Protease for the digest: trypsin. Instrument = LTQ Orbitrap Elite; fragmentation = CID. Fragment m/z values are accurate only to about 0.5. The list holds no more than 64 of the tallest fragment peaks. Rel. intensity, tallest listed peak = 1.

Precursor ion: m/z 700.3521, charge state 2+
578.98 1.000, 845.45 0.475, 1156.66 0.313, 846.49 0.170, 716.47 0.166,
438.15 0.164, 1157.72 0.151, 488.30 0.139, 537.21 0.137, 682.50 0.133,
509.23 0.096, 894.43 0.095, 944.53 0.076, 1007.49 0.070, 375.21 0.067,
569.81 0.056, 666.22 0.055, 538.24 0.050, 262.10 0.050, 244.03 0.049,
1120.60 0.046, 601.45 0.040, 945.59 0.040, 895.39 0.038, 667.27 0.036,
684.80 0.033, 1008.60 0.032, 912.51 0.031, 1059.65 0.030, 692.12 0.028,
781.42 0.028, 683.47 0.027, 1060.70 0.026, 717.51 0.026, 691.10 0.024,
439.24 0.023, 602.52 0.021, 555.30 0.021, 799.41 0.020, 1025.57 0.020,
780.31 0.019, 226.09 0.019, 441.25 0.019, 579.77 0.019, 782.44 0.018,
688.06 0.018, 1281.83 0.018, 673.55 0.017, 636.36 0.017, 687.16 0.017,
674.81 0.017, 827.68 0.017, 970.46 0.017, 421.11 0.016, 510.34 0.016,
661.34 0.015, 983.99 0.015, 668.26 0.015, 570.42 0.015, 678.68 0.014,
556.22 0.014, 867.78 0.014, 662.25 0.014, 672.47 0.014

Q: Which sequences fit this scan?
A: ENPDVEDILLDK
How sure: secure
Also possible: nothing close

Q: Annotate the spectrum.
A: y2 = 262.10; y3 = 375.21; b4-18 = 438.15; y4 = 488.30; b5-18 = 537.21; b5 = 555.30; y10^2+ = 578.98; y5 = 601.45; y5 iso1 = 602.52; b6-18 = 666.22; y6 = 716.47; y6 iso1 = 717.51; b7-18 = 781.42; b7-18 iso1 = 782.44; b7 = 799.41; y7 = 845.45; y7 iso1 = 846.49; b8-18 = 894.43; b8 = 912.51; y8 = 944.53; y8 iso1 = 945.59; b9-18 = 1007.49; b9-18 iso1 = 1008.60; y9 = 1059.65; b10-18 = 1120.60; y10 = 1156.66; y10 iso1 = 1157.72

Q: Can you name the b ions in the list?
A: b5, b7 and b8.

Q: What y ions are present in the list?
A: y2, y3, y4, y5, y6, y7, y8, y9 and y10.

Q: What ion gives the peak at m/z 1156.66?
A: m/z 1156.66 = y10; the last 10 residues (PDVEDILLDK), charge 1+.

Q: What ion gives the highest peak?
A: m/z 578.98 corresponds to y10^2+, i.e. the last 10 residues (PDVEDILLDK), charge 2+.